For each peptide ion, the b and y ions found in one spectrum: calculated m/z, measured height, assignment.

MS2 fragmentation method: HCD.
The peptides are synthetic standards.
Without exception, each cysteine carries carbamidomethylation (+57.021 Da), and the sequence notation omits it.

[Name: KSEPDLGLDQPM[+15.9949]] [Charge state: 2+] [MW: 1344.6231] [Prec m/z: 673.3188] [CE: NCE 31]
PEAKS
166.0532 : 11 [y1]
263.1060 : 100 [y2]
345.1768 : 4 [b3]
557.2566 : 3 [b5]
670.3406 : 5 [b6]
676.2971 : 1 [y6]
727.3621 : 3 [b7]
840.4462 : 6 [b8]
955.4731 : 8 [b9]
1001.4608 : 1 [y9]
1083.5317 : 22 [b10]

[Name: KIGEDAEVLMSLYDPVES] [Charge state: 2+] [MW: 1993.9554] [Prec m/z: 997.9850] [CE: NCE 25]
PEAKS
235.0925 : 9 [y2]
242.1863 : 2 [b2]
334.1609 : 3 [y3]
428.2504 : 1 [b4]
431.2137 : 100 [y4]
543.2773 : 3 [b5]
546.2406 : 32 [y5]
587.2946 : 2 [b11^2]
614.3144 : 3 [b6]
643.8367 : 3 [b12^2]
709.3039 : 12 [y6]
725.3683 : 2 [b13^2]
743.3570 : 11 [b7]
782.8818 : 11 [b14^2]
822.3880 : 8 [y7]
831.4082 : 14 [b15^2]
842.4254 : 30 [b8]
880.9424 : 11 [b16^2]
909.4200 : 16 [y8]
945.4637 : 15 [b17^2]
955.5095 : 26 [b9]
1040.4604 : 8 [y9]
1086.5499 : 31 [b10]
1153.5446 : 8 [y10]
1173.5820 : 12 [b11]
1252.6129 : 1 [y11]
1286.6660 : 13 [b12]
1449.7294 : 13 [b13]
1564.7563 : 15 [b14]

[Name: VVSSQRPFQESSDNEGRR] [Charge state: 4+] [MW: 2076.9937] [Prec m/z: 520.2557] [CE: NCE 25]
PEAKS
199.1441 : 9 [b2]
316.1672 : 1 [y5^2]
569.2715 : 2 [y14^3]
598.2822 : 5 [y15^3]
627.2929 : 100 [y16^3]
660.3157 : 10 [y17^3]

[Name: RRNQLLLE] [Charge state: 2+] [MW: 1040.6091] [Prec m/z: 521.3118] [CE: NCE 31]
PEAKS
148.0604 : 24 [y1]
261.1445 : 44 [y2]
278.1591 : 12 [b4^2]
313.2095 : 7 [b2]
334.7012 : 31 [b5^2]
374.2286 : 7 [y3]
391.2432 : 88 [b6^2]
427.2524 : 8 [b3]
447.7852 : 100 [b7^2]
668.3951 : 4 [b5]
781.4791 : 13 [b6]

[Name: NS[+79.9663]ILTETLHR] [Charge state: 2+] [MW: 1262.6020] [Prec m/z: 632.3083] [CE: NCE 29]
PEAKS
175.1190 : 14 [y1]
282.0486 : 9 [b2]
312.1779 : 12 [y2]
378.7036 : 3 [y6^2]
395.1326 : 6 [b3]
425.2619 : 8 [y3]
435.2456 : 7 [y7^2]
491.7876 : 5 [y8^2]
508.2167 : 2 [b4]
526.3096 : 30 [y4]
655.3522 : 28 [y5]
756.3999 : 96 [y6]
869.4839 : 100 [y7]
982.5680 : 9 [y8]

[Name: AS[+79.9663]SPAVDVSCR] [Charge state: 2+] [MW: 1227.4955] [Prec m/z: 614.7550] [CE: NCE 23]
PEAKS
175.1190 : 3 [y1]
239.0428 : 4 [b2]
335.1496 : 5 [y2]
422.1816 : 28 [y3]
452.2213 : 96 [y8^2]
495.7373 : 16 [y9^2]
521.2501 : 20 [y4]
593.2331 : 2 [b6]
636.2770 : 100 [y5]
735.3454 : 35 [y6]
806.3825 : 18 [y7]
903.4353 : 46 [y8]
990.4673 : 6 [y9]

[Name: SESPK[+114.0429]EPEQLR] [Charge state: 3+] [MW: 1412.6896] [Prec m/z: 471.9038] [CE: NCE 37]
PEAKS
175.1190 : 20 [y1]
217.0819 : 36 [b2]
288.2030 : 7 [y2]
304.1139 : 3 [b3]
321.6821 : 12 [y5^2]
416.2616 : 20 [y3]
507.2724 : 3 [y7^2]
545.3042 : 18 [y4]
555.7988 : 25 [y8^2]
642.3569 : 100 [y5]
771.3995 : 29 [y6]
1013.5374 : 16 [y7]

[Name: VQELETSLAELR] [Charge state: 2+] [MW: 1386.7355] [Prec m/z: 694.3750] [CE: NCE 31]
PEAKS
175.1190 : 10 [y1]
228.1343 : 80 [b2]
288.2030 : 19 [y2]
357.1768 : 48 [b3]
417.2456 : 7 [y3]
470.2609 : 7 [b4]
488.2827 : 18 [y4]
599.3035 : 2 [b5]
601.3668 : 13 [y5]
644.8408 : 2 [y11^2]
688.3988 : 28 [y6]
700.3512 : 1 [b6]
789.4465 : 61 [y7]
900.4673 : 7 [b8]
918.4891 : 67 [y8]
971.5044 : 2 [b9]
1031.5731 : 55 [y9]
1160.6157 : 100 [y10]
1288.6743 : 1 [y11]

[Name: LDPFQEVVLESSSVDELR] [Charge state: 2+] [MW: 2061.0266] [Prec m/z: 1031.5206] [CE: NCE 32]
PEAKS
175.1190 : 16 [y1]
229.1183 : 4 [b2]
288.2030 : 14 [y2]
326.1711 : 6 [b3]
417.2456 : 20 [y3]
473.2395 : 3 [b4]
532.2725 : 8 [y4]
601.2980 : 48 [b5]
631.3409 : 2 [y5]
718.3730 : 14 [y6]
730.3406 : 18 [b6]
795.4045 : 3 [y14^2]
805.4050 : 18 [y7]
829.4091 : 19 [b7]
892.4371 : 58 [y8]
917.4651 : 8 [y16^2]
928.4775 : 12 [b8]
1021.4796 : 64 [y9]
1041.5615 : 3 [b9]
1134.5637 : 98 [y10]
1233.6321 : 100 [y11]
1332.7006 : 49 [y12]
1461.7432 : 39 [y13]
1589.8018 : 15 [y14]
1736.8701 : 4 [y15]
1833.9229 : 2 [y16]

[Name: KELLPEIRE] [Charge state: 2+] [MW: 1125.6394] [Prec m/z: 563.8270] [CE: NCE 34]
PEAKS
148.0604 : 3 [y1]
258.1448 : 13 [b2]
304.1616 : 2 [y2]
322.1741 : 4 [y5^2]
371.2289 : 16 [b3]
417.2456 : 27 [y3]
484.3130 : 14 [b4]
490.3004 : 1 [b8^2]
546.2882 : 3 [y4]
643.3409 : 100 [y5]
710.4083 : 2 [b6]
756.4250 : 25 [y6]
869.5091 : 45 [y7]
998.5517 : 29 [y8]

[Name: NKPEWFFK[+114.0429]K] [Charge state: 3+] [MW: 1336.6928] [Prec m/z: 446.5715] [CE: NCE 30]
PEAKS
147.1128 : 13 [y1]
243.1452 : 21 [b2]
268.6632 : 3 [y3^2]
328.1635 : 6 [b5^2]
342.1974 : 5 [y4^2]
389.2507 : 50 [y2]
469.2405 : 36 [b4]
536.3191 : 100 [y3]
548.2847 : 13 [y7^2]
612.3322 : 14 [y8^2]
655.3198 : 47 [b5]
683.3875 : 47 [y4]
802.3882 : 8 [b6]
869.4669 : 12 [y5]
949.4567 : 3 [b7]
998.5094 : 5 [y6]

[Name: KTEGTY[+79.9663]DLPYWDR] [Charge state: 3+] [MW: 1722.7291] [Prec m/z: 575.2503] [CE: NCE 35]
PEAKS
175.1190 : 33 [y1]
290.1459 : 8 [y2]
359.1925 : 4 [b3]
368.6743 : 36 [y5^2]
476.2252 : 46 [y3]
517.2617 : 5 [b5]
639.2885 : 69 [y4]
736.3413 : 100 [y5]
760.2913 : 5 [b6]
875.3182 : 53 [b7]
988.4023 : 10 [b8]